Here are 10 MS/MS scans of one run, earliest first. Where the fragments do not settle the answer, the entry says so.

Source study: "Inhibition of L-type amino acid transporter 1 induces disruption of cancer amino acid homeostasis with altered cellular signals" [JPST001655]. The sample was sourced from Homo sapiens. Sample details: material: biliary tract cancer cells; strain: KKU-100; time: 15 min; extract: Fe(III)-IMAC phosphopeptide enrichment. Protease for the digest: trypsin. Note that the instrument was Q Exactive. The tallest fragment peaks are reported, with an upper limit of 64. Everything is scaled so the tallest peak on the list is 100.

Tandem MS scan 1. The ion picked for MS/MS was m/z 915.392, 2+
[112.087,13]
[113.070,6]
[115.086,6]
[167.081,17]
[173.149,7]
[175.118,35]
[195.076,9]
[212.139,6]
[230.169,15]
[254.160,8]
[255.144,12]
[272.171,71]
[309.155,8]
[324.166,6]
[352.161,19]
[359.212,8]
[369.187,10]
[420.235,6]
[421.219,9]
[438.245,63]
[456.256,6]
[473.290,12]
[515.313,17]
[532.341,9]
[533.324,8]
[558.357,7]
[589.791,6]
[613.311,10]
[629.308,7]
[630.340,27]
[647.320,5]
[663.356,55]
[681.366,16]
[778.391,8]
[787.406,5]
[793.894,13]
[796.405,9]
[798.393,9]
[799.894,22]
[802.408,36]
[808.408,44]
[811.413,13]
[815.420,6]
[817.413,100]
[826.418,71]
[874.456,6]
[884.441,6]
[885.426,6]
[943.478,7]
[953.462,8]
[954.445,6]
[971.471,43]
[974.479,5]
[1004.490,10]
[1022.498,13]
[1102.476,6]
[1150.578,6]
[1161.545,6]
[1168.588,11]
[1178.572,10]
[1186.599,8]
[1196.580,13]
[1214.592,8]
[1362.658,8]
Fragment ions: {"272.17": "y2", "438.25": "y4-H3PO4", "663.36": "y6-H3PO4", "971.47": "b7-H3PO4", "175.12": "y1", "630.34": "b3", "515.31": "b2", "230.17": "whole tag", "112.09": "immonium R-NH3", "1196.58": "b9-H3PO4", "255.14": "y2-NH3", "613.31": "b3-NH3", "798.39": "b5-NH3", "359.21": "b1", "254.16": "y2-H2O", "815.42": "b5", "885.43": "b6-NH3", "884.44": "b6-H2O", "647.32": "b10-H3PO4(2+)"}
Proposed sequence: (tmt)-ERDGQSS(ph)PQPS(ph)PR (0.98)
Protein's organism: Homo sapiens

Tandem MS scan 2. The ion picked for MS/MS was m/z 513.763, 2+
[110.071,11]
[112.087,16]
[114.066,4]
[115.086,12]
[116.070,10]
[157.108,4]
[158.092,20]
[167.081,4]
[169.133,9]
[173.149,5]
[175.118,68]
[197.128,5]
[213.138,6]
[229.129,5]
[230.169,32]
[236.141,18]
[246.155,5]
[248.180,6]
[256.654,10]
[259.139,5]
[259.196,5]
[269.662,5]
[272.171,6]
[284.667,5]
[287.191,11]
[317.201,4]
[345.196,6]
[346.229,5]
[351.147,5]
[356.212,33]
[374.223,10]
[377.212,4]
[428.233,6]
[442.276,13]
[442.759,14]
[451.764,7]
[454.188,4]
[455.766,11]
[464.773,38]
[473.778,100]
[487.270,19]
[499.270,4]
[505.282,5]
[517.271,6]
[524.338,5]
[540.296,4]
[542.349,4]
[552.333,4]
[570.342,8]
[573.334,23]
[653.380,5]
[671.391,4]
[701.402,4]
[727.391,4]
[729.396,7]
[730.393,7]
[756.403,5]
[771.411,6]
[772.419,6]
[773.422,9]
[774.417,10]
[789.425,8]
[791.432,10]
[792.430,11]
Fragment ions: {"175.12": "y1", "464.77": "precursor-H3PO4(2+)", "356.21": "b2-H3PO4", "230.17": "whole tag", "573.33": "y5", "158.09": "y1-NH3", "112.09": "immonium R-NH3", "287.19": "b1", "653.38": "b5-H3PO4", "259.20": "a1", "259.14": "y2-NH3", "157.11": "y1-H2O", "454.19": "b2", "377.21": "y3", "552.33": "b4-H3PO4"}
Proposed sequence: (tmt)-GS(ph)PVTTR (0.99)
Protein's organism: Homo sapiens

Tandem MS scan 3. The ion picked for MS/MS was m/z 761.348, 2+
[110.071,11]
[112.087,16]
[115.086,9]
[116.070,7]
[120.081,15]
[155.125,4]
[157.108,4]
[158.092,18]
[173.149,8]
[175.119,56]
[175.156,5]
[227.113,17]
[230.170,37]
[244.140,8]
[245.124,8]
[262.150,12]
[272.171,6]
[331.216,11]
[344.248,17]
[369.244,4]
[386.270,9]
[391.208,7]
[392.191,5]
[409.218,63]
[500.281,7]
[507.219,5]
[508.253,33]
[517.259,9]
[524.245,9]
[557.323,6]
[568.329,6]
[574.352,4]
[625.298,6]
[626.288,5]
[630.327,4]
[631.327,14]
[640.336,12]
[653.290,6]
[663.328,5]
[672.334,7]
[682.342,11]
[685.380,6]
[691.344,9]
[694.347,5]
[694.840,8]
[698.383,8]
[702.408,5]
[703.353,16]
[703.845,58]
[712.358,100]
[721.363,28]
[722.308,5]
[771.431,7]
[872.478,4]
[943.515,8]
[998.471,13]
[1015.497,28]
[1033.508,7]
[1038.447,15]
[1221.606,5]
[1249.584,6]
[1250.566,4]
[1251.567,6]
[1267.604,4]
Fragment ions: {"712.36": "precursor-H3PO4(2+)", "409.22": "y3", "175.12": "y1", "230.17": "whole tag", "508.25": "b7-H3PO4(2+)", "1015.50": "b7-H3PO4", "158.09": "y1-NH3", "112.09": "immonium R-NH3", "1038.45": "y9-H3PO4", "120.08": "immonium F", "262.15": "y2", "524.25": "y4", "386.27": "b1", "245.12": "y2-NH3", "244.14": "y2-H2O", "771.43": "b5-H3PO4", "391.21": "y3-H2O", "557.32": "b3-NH3", "625.30": "b9-H3PO4(2+)", "653.29": "y5", "685.38": "b4-NH3", "702.41": "b4", "392.19": "y3-NH3", "722.31": "y6-H3PO4", "507.22": "y4-NH3", "574.35": "b3", "157.11": "y1-H2O"}
Proposed sequence: (tmt)-RSTQS(ph)EDFSR (0.99)
Protein's organism: Homo sapiens

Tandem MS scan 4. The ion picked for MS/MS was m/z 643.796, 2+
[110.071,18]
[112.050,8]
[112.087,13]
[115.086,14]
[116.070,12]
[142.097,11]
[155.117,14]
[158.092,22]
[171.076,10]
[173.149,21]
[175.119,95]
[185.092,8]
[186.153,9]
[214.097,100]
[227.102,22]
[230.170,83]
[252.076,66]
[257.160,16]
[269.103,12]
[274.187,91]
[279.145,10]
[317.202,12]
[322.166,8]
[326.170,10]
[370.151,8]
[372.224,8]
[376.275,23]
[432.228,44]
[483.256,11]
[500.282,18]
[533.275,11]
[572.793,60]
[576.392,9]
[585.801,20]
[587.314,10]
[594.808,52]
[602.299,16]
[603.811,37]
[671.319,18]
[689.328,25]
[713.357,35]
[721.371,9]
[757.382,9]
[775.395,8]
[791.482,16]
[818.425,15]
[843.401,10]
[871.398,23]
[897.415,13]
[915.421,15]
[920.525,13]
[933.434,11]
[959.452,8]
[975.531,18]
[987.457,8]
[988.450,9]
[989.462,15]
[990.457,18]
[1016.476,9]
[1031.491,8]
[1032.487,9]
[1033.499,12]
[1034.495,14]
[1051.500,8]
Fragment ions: {"175.12": "y1", "274.19": "y2", "230.17": "whole tag", "594.81": "precursor-H3PO4(2+)", "432.23": "b2", "689.33": "b5-H3PO4", "158.09": "y1-NH3", "500.28": "y4", "602.30": "b4-H3PO4", "257.16": "y2-NH3", "915.42": "b7-H3PO4", "112.09": "immonium R-NH3", "317.20": "b1", "483.26": "y4-NH3", "533.28": "b3", "587.31": "y5", "326.17": "int(PEV)", "757.38": "y7-H3PO4"}
Proposed sequence: (tmt)-SDTS(ph)SPEVR (0.90); else (tmt)-SDTSS(ph)PEVR (0.10)
Protein's organism: Homo sapiens

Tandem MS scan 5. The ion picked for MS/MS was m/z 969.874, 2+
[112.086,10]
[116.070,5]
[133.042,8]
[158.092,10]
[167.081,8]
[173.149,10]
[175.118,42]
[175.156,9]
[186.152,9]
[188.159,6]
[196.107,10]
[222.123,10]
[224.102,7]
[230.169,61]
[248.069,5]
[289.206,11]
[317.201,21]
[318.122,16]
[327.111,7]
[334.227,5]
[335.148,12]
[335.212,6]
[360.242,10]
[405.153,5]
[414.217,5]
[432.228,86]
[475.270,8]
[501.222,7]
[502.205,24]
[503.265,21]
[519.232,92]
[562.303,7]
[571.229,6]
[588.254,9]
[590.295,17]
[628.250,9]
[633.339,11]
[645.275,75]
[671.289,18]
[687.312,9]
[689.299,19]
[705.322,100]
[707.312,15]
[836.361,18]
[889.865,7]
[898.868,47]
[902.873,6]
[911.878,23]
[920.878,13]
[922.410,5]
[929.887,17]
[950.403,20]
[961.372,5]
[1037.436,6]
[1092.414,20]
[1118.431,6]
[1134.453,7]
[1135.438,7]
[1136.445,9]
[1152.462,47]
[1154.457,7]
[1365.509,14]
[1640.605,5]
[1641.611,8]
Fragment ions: {"705.32": "b5", "519.23": "y4", "432.23": "b2", "230.17": "whole tag", "1152.46": "b9", "175.12": "y1", "502.21": "y4-NH3", "317.20": "b1", "503.27": "b3", "950.40": "b7", "689.30": "y6-H3PO4", "836.36": "b6", "590.30": "b4", "318.12": "y2-NH3", "920.88": "precursor-H3PO4(2+)", "335.15": "y2", "289.21": "a1", "158.09": "y1-NH3", "112.09": "immonium R-NH3", "687.31": "b5-H2O", "588.25": "y5-H3PO4", "1136.45": "y10-H3PO4", "475.27": "a3", "133.04": "immonium C(cam)", "501.22": "y4-H2O", "1135.44": "b9-NH3", "562.30": "a4", "1134.45": "b9-H2O", "1037.44": "b8", "414.22": "b2-H2O", "922.41": "a7", "405.15": "y3-NH3", "248.07": "int(SC(cam))"}
Proposed sequence: (tmt)-SDASDMNSDTS(ph)PSC(cam)R (0.99)
Protein's organism: Homo sapiens

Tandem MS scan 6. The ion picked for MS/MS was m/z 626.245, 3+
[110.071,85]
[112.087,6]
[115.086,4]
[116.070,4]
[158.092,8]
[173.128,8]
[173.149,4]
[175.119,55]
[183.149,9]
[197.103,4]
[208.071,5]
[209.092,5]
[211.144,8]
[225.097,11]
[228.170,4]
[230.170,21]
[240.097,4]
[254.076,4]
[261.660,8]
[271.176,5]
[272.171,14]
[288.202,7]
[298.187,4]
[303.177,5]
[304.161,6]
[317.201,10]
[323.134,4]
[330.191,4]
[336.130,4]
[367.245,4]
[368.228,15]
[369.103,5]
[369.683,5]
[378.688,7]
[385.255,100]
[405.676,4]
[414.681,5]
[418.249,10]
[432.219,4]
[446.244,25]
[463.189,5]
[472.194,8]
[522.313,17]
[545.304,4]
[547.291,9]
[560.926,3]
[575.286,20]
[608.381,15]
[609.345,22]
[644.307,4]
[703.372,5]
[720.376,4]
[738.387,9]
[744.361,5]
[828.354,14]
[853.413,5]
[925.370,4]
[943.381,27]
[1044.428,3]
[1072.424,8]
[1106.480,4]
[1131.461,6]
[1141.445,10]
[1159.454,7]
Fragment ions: {"385.26": "y3", "110.07": "immonium H", "175.12": "y1", "446.24": "b2", "609.35": "y5", "230.17": "whole tag", "575.29": "b3", "522.31": "y4", "368.23": "y3-NH3", "225.10": "int(SH)", "418.25": "a2", "317.20": "b1", "183.15": "int(PL-CO)", "547.29": "a3", "738.39": "y6", "261.66": "y4(2+)", "158.09": "y1-NH3", "211.14": "int(PL)", "288.20": "y2", "112.09": "immonium R-NH3", "271.18": "y2-NH3", "853.41": "y7", "367.25": "y3-H2O", "197.10": "int(SH-CO)", "720.38": "y6-H2O", "644.31": "b4-H3PO4"}
Proposed sequence: (tmt)-SEES(ph)S(ph)DDESHPLR (0.99)
Protein's organism: Homo sapiens

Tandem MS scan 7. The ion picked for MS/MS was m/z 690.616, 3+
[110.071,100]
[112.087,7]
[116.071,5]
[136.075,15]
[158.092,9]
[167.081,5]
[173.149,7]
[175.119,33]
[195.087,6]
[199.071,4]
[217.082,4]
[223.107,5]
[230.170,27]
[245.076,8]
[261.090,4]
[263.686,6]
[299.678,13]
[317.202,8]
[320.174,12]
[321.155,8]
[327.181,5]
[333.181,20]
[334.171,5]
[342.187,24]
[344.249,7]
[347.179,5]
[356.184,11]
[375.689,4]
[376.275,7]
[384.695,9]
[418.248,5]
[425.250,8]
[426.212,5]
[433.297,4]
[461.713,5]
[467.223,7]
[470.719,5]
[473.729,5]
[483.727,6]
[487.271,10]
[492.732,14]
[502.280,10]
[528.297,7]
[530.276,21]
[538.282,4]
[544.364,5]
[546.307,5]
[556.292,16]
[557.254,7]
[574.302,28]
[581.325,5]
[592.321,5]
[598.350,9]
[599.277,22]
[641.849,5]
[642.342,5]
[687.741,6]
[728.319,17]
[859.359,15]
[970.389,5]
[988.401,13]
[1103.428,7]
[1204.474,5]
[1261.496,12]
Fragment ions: {"110.07": "immonium H", "175.12": "y1", "574.30": "b4-H3PO4", "230.17": "whole tag", "599.28": "y5", "728.32": "y6", "859.36": "y7", "136.08": "immonium Y", "492.73": "b8-H3PO4(2+)", "988.40": "y8", "1261.50": "y11", "356.18": "b5-H3PO4(2+)", "487.27": "b3-H3PO4", "384.70": "b6-H3PO4(2+)", "158.09": "y1-NH3", "321.16": "y2-NH3", "317.20": "b1", "245.08": "int(DE)", "557.25": "a3", "112.09": "immonium R-NH3", "1103.43": "y9", "195.09": "int(HG)", "970.39": "y8-H2O", "1204.47": "y10", "418.25": "b2", "199.07": "int(TD-H2O)", "217.08": "int(TD)", "261.09": "int(EM)"}
Proposed sequence: (tmt)-STS(ph)SHGTDEMESSSYR (0.65); else (tmt)-STSS(ph)HGTDEMESSSYR (0.30)
Protein's organism: Homo sapiens

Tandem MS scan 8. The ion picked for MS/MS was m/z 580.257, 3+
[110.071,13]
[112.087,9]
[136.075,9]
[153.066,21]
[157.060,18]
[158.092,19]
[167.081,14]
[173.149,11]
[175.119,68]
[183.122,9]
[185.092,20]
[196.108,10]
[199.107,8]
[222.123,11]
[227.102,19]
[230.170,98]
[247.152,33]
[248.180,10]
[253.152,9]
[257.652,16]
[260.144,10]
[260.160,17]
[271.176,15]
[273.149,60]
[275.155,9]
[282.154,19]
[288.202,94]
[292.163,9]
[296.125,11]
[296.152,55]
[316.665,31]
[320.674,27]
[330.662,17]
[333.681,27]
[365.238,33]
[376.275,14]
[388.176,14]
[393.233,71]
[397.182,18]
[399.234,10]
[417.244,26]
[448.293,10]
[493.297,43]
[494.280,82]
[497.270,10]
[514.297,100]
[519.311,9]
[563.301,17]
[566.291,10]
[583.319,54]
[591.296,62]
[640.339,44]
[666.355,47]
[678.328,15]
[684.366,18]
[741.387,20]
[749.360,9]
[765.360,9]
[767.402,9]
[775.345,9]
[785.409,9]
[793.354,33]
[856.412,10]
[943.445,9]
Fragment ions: {"514.30": "y4", "230.17": "whole tag", "288.20": "y2", "393.23": "b1", "175.12": "y1", "583.32": "y5-H3PO4", "365.24": "a1", "417.24": "y3", "158.09": "y1-NH3", "684.37": "y6-H3PO4", "257.65": "y4(2+)", "271.18": "y2-NH3", "497.27": "y4-NH3", "399.23": "y3-H2O", "292.16": "y5-H3PO4(2+)", "112.09": "immonium R-NH3", "136.08": "immonium Y", "785.41": "y7-H3PO4"}
Proposed sequence: (tmt)-YM(ox)NSDTTS(ph)PELR (0.98)
Protein's organism: Homo sapiens

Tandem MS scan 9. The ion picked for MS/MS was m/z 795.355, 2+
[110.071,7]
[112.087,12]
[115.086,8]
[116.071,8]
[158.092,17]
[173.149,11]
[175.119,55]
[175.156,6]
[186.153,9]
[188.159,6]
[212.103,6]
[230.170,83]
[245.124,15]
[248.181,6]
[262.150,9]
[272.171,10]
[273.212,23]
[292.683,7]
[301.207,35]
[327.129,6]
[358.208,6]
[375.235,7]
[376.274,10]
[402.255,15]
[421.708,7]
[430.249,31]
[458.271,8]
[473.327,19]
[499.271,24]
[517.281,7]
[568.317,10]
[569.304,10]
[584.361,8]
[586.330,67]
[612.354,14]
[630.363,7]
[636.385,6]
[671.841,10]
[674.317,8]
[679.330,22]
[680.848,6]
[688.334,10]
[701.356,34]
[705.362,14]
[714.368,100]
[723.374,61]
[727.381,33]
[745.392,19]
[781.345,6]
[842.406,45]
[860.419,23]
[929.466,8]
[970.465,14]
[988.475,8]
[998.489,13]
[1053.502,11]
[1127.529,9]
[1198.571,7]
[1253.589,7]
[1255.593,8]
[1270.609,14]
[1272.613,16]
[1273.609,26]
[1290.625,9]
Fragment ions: {"230.17": "whole tag", "586.33": "y5-CH4SO", "175.12": "y1", "842.41": "b6-H3PO4", "301.21": "b1", "701.36": "y6-CH4SO", "727.38": "b5-H3PO4", "430.25": "b2", "499.27": "b3-H3PO4", "273.21": "a1", "158.09": "y1-NH3", "402.26": "a2", "245.12": "y2-NH3", "970.47": "b7-H3PO4", "612.35": "b4-H3PO4", "112.09": "immonium R-NH3", "262.15": "y2", "929.47": "y8-CH4SO", "458.27": "y4-CH4SO", "375.24": "y3", "358.21": "y3-NH3"}
Proposed sequence: (tmt)-AES(ph)LDDQM(ox)LSR (0.98)
Protein's organism: Homo sapiens

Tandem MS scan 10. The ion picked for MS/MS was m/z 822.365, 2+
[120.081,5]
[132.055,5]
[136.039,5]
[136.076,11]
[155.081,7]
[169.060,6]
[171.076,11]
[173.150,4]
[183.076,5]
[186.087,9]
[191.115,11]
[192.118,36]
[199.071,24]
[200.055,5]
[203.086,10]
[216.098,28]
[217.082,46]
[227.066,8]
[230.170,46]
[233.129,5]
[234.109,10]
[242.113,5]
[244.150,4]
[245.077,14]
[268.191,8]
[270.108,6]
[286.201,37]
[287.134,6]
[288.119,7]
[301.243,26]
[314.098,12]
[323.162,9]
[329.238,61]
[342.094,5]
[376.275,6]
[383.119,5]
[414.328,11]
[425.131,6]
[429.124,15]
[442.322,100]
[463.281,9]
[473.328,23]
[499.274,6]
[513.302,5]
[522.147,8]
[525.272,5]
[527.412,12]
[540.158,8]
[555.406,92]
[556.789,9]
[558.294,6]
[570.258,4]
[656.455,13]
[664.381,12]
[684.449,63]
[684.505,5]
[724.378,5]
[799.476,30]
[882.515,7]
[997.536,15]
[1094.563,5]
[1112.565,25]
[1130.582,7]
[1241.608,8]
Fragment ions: {"442.32": "b2", "555.41": "b3", "684.45": "b4", "329.24": "b1", "230.17": "whole tag", "217.08": "y2-NH3", "799.48": "b5", "216.10": "y2-H2O", "301.24": "a1", "1112.57": "b8-H3PO4", "997.54": "b7-H3PO4", "245.08": "int(ED)", "656.46": "a4", "527.41": "a3", "414.33": "a2", "234.11": "y2", "186.09": "int(AN)", "1241.61": "b9-H3PO4", "227.07": "int(ED-H2O)", "288.12": "y3-NH3", "882.52": "b6-H3PO4", "287.13": "y3-H2O"}
Proposed sequence: (tmt)-VLIEDT(ph)DDEANT (0.99)
Protein's organism: Homo sapiens